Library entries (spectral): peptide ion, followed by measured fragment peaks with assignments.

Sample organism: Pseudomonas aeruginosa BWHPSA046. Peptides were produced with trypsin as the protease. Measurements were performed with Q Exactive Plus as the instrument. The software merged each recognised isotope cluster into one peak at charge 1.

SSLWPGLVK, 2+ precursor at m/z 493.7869
```
70.066:13% imm P
70.285:5%
72.082:16% imm V
84.082:9% imm K-NH3
86.097:100% imm L/I
91.058:6%
102.056:7%
110.072:7%
120.082:10%
127.087:7% PG-CO internal
129.103:9% y1-H2O+
136.076:5%
141.102:7%
147.076:14% a2+
147.114:4% y1+
155.082:3% PG internal
159.092:26% imm W
173.128:4%
175.072:9% b2+
175.119:6%
199.181:14%
212.104:8%
227.175:6%
268.166:10% PGL internal
270.145:15% b3-H2O+
272.173:6%
279.135:4%
300.172:5% LW internal
339.240:4%
367.235:7% PGLV internal
417.220:9%
422.993:8%
472.323:5%
513.341:65% y5+
587.350:11%
681.410:6%
699.418:31% y6+
715.445:5%
741.421:5%
812.496:5% y7+
```
Confidence: 99%

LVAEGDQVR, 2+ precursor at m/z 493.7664
```
70.066:38%
72.081:48% imm V
74.061:29%
84.081:54%
86.097:86% imm L/I
88.040:10% imm D
91.058:12%
110.072:18%
127.087:17%
129.102:44%
130.086:23%
133.043:11%
136.076:11%
147.113:22%
175.119:25% y1+
185.165:47% a2+
187.107:26%
213.160:17% b2+
368.193:15%
419.744:12%
422.169:13%
422.992:11%
440.236:9%
488.254:9%
511.271:12%
535.256:12%
559.321:12%
574.294:12% y5+
585.261:28%
632.307:22%
633.785:8%
649.264:17%
703.336:18% y6+
753.388:69%
755.378:28%
774.371:71% y7+
799.375:13%
817.386:100%
850.443:29%
914.437:37%
```
Confidence: 98%

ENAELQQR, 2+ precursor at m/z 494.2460
```
70.066:28%
70.143:38%
72.082:86%
84.045:64% imm E-H2O
84.082:76%
86.097:68% imm L/I
101.072:98% imm Q
102.056:47% a1+
106.050:19%
110.072:34%
127.087:69%
131.081:18%
143.118:73%
157.528:17%
159.093:27%
159.113:66%
171.113:28%
175.119:98% y1+
184.109:22%
226.083:28% b2-H2O+
244.095:19% b2+
252.098:19%
269.125:23%
297.120:41% b3-H2O+
299.173:33%
303.179:39% y2+
338.204:32%
363.177:17%
397.180:19%
399.716:53%
431.237:88% y3+
434.273:34%
476.295:46%
544.323:99% y4+
644.273:19%
659.365:22%
673.367:100% y5+
688.372:83%
744.392:73% y6+
761.383:24%
```
Confidence: 99%

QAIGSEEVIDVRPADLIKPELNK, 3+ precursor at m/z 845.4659
```
182.093:8% b2-H2O+
199.182:4%
200.104:13% b2+
260.197:5%
261.157:5% y2+
268.167:3%
296.161:8% b3-NH3+
313.188:10% b3+
353.184:4% b4-NH3+
473.172:6%
522.256:3%
586.267:4%
600.335:28% y5+
602.334:4%
728.434:7% y6+
748.435:3%
781.446:34%
797.096:3%
803.476:3%
862.008:3%
910.543:6% y16++
923.440:3%
954.608:6% y8+
977.504:15%
1024.492:8% b10-H2O+
1083.104:9% y19++
1209.611:3%
1492.854:3%
1492.889:62% y13+
1607.914:8% y14+
1622.844:4%
1623.901:3%
1721.016:18% y15+
1949.111:28% y17+
2078.162:19% y18+
2203.188:10%
2222.207:79% y20+
2335.294:32% y21+
2499.351:11%
2516.369:100%
```
Confidence: 99%

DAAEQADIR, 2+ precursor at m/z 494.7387
```
70.066:23%
70.320:20%
70.323:10%
72.081:62%
78.855:8%
84.045:17% imm E-H2O
84.082:29%
86.097:75% imm L/I
97.826:15%
101.071:17% imm Q
102.055:20% imm E
127.087:11%
129.102:32%
136.076:32%
141.066:13%
144.085:14%
150.891:9%
159.076:84% a2+
173.092:25%
175.119:38% y1+
187.071:100% b2+
233.685:10%
258.107:26% b3+
288.203:46% y2+
403.230:21% y3+
602.324:34% y5+
731.366:42% y6+
802.404:23% y7+
803.425:19%
```
Confidence: 99%

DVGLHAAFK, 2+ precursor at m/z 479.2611
```
70.066:11%
72.081:24% imm V
84.045:6%
84.081:12% imm K-NH3
86.097:89% imm L/I
110.072:23% imm H
120.081:17% imm F
127.087:9%
129.102:18% y1-H2O+
130.066:6%
130.086:11% y1-NH3+
133.061:13%
136.076:9%
143.118:9%
147.113:18% y1+
159.092:7%
175.119:10%
187.108:100% a2+
199.180:20%
209.104:9% HA internal
215.102:17% b2+
227.176:6%
234.196:17%
272.124:18% b3+
272.172:6%
279.136:7%
294.182:6% y2+
308.171:10% GLH internal
365.218:9% y3+
379.209:8% GLHA internal
436.256:13% y4+
450.248:15%
474.197:8%
491.226:18%
573.314:35% y5+
597.316:11%
664.335:8% b7+
743.420:94% y7+
842.489:17% y8+
957.514:17% parent+
```
Confidence: 99%